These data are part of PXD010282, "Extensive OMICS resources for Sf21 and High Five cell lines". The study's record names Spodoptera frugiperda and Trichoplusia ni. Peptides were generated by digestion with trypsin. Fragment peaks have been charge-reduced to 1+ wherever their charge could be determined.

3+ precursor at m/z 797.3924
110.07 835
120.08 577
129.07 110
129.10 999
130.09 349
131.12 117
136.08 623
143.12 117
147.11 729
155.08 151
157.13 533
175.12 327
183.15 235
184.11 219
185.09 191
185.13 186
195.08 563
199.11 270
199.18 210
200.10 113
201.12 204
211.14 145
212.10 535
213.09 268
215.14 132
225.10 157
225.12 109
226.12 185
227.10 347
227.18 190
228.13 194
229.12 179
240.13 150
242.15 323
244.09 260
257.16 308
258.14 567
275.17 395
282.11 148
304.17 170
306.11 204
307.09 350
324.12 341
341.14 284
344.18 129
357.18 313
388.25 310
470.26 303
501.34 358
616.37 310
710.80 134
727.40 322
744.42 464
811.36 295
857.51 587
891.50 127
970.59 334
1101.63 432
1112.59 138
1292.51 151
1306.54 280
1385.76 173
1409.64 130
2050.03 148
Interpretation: NPEYNYSHSEAQLLQDLLQK (0.99)
Mass error: +0.2 ppm
Share of listed intensity explained: 68%
Backbone bonds with an ion: 12 of 19
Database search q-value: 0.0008
Observed mass: 2389.155 Da
Annotation:
110.07 → Imm-H
129.10 → y(1)-H2O
130.09 → y(1)-NH3
136.08 → Imm-Y
147.11 → y(1)
184.11 → a(2)
195.08 → b(2)-NH3
199.11 → int(PE-CO)
199.18 → int(LL-CO)
200.10 → int(AQ)
201.12 → int(DL-CO)
212.10 → b(2)
225.10 → int(SH)
227.10 → int(PE)
227.18 → int(LL)
229.12 → int(DL)
242.15 → int(QL)
244.09 → int(QD)
257.16 → y(2)-H2O
258.14 → y(2)-NH3
275.17 → y(2)
324.12 → b(3)-NH3
341.14 → b(3)
357.18 → int(LQD)
388.25 → y(3)
470.26 → int(LLQD)
501.34 → y(4)
616.37 → y(5)
710.80 → b(12)²⁺
727.40 → y(6)-NH3
744.42 → y(6)
857.51 → y(7)
970.59 → y(8)
1292.51 → b(11)
1385.76 → y(12)
2050.03 → y(17)